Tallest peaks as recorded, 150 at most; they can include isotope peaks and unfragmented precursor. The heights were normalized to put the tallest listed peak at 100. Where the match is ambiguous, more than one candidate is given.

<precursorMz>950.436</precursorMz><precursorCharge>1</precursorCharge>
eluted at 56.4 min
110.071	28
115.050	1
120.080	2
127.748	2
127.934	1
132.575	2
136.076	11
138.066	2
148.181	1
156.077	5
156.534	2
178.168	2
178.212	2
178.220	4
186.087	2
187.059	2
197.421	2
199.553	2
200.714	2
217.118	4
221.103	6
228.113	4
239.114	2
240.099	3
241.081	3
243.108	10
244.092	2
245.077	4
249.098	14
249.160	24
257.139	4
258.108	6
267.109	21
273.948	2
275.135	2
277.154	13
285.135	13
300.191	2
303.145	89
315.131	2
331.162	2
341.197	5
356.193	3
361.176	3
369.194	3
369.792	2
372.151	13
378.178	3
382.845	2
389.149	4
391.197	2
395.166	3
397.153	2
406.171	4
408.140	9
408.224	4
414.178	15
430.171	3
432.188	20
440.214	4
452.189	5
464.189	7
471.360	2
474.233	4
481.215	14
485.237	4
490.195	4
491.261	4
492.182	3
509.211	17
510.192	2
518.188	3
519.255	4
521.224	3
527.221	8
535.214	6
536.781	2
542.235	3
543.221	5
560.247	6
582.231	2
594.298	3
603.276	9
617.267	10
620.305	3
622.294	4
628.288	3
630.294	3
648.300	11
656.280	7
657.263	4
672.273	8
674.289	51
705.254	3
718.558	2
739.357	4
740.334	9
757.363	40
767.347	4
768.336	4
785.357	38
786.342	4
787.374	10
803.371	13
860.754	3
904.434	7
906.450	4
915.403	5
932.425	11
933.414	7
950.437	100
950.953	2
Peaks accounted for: 303.145 is y2 +HF, 432.188 is y3 +E, 560.247 is y4 +Q, 617.267 is y5 +G, 674.289 is y6 +G, 787.374 is y7 +I, 277.154 is b2 +YI, 391.197 is b4 +GG, 519.255 is b5 +Q, 648.300 is b6 +E, 785.357 is b7 +H, 285.135 is y2-H2O, 414.178 is y3-H2O, 542.235 is y4-H2O, 543.221 is y4-NH3, 656.280 is y6-H2O, 657.263 is y6-NH3, 630.294 is b6-H2O, 767.347 is b7-H2O, 768.336 is b7-NH3, 249.160 is a2, 491.261 is a5, 620.305 is a6, 757.363 is a7, 932.425 is parent-H2O, 933.414 is parent-NH3, 950.437 is parent, 115.050 is int GG, 186.087 is int GQ, 239.114 is int EH-CO, 240.099 is int QE-H2O, 243.108 is int GGQ, 249.098 is int EH-H2O, 258.108 is int QE, 267.109 is int EH, 315.131 is int GQE, 356.193 is int IGGQ, 372.151 is int GGQE, 395.166 is int QEH, 452.189 is int GQEH, 110.071 is imm(H), 120.080 is imm(F), 136.076 is imm(Y)
Top candidate: YIGGQEHF [0.99]
Formula: C44H59N11O13; Bonds covered: 7 of 7; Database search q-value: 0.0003

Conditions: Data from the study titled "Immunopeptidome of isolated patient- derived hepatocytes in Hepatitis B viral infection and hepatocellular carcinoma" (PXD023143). Species sampled: Homo sapiens. The sample: extract: HLA-I bound peptides (immunoprecipitation). Proteolytic digestion was not part of the sample preparation. Instrument: Orbitrap Fusion Lumos, HCD.